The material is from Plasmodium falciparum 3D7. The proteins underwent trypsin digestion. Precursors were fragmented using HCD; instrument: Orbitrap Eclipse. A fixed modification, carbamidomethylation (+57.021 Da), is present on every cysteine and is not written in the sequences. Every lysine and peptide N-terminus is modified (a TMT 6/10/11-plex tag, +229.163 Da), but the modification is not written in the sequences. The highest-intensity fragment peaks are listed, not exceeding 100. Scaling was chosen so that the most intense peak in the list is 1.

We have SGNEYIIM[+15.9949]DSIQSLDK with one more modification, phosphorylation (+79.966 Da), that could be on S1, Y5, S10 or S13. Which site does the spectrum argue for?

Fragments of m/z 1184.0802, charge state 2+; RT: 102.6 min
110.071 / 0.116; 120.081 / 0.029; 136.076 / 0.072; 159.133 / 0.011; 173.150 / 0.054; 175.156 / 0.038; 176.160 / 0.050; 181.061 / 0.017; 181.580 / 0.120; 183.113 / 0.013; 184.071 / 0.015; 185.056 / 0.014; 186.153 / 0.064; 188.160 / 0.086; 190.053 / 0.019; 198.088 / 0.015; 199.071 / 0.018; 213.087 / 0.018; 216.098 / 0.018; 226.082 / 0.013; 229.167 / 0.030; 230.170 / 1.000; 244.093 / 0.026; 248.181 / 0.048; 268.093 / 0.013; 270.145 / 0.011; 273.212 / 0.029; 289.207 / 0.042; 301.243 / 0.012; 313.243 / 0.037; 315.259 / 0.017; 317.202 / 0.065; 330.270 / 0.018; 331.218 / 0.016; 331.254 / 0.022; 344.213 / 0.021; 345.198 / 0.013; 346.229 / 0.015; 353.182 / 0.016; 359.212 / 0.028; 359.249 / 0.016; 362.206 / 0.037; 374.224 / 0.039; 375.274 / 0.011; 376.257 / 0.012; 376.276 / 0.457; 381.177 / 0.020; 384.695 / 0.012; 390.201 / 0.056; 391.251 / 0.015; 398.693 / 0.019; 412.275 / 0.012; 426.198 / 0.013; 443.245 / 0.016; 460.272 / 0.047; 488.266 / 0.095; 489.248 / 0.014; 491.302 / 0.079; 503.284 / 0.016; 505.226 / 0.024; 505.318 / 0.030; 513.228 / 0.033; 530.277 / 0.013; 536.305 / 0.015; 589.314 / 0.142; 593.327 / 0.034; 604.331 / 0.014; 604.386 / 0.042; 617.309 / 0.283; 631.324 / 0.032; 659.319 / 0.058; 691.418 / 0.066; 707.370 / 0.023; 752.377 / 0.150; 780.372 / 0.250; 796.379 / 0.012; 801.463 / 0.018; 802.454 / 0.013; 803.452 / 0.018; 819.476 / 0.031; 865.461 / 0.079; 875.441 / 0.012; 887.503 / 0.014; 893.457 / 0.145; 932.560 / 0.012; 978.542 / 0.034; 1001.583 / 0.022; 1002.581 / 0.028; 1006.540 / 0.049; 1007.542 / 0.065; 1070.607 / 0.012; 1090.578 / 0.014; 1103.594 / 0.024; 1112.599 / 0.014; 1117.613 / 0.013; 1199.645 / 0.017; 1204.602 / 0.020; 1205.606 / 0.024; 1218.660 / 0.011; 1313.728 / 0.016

S10 accounts for y4 at 691.418, y5 at 819.476 and y6 at 932.560, which S13 cannot do. Evidence: b5 at 780.372, b6 at 893.457 and b7 at 1006.540. Fits S10. Does not fit Y5. Judged by b4 at 617.309, b5 at 780.372 and b6 at 893.457, the fit is to S10 and not to S1. S10 carries the modification: SGNEYIIM[+15.9949]DS[+79.9663]IQSLDK.

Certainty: 99%
Fragment assignments: {"136.076": "Y immonium", "230.170": "tag ion", "289.207": "a1", "317.202": "b1", "346.229": "a2", "359.249": "y1-NH3", "374.224": "b2", "376.276": "y1", "460.272": "a3", "488.266": "b3", "491.302": "y2", "589.314": "a4", "604.386": "y3", "617.309": "b4", "691.418": "y4", "752.377": "a5", "780.372": "b5", "801.463": "y5-H2O", "802.454": "y5-NH3", "819.476": "y5", "865.461": "a6", "875.441": "b6-H2O", "893.457": "b6", "932.560": "y6", "978.542": "a7", "1001.583": "y7-H3PO4", "1006.540": "b7", "1204.602": "b9-CH4SO", "1205.606": "b9-CH4SO iso1"}